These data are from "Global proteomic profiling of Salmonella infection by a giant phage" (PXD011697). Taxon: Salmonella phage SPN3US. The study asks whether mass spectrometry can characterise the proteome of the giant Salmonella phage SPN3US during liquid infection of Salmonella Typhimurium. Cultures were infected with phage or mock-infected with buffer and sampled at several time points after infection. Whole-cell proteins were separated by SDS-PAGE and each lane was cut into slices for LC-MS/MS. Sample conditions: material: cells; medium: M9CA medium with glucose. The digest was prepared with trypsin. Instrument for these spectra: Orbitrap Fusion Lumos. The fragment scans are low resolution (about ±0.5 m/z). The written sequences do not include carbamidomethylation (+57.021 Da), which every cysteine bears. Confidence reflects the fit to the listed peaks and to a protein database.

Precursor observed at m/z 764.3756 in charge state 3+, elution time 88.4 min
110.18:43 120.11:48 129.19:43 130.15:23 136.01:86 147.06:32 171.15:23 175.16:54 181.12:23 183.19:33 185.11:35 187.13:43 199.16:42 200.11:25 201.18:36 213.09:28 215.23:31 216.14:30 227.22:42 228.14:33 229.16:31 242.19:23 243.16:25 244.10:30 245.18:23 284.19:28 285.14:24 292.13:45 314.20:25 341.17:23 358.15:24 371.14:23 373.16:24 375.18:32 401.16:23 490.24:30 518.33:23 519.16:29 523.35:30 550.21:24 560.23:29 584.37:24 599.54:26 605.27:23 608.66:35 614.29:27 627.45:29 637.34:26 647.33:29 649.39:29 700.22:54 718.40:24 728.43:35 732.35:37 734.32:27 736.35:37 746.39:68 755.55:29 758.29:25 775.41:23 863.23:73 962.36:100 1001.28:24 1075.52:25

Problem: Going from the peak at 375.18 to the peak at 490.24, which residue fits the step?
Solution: The distance between the peaks is 115.06, which fits the residue mass of aspartate (D), 115.03.

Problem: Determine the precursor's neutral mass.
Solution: First m/z − 1.00728, then × 3: 2290.105 Da.

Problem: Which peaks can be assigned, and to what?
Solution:
- 175.16: y1
- 375.18: y3
- 490.24: y4
- 605.27: y5
- 734.32: y6
- 863.23: y7
- 962.36: y8
- 1075.52: y9
- 292.13: b2
- 519.16: b4
- 647.33: b5
- 775.41: b6
- 608.66: b10++
- 358.15: y3-NH3
- 136.01: imm Y

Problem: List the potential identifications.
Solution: YQLNQQLLNTLVEEDDAER (almost certain)

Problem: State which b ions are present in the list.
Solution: b2, b4, b5, b6 and b10.

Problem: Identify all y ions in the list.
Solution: y1, y3, y4, y5, y6, y7, y8 and y9.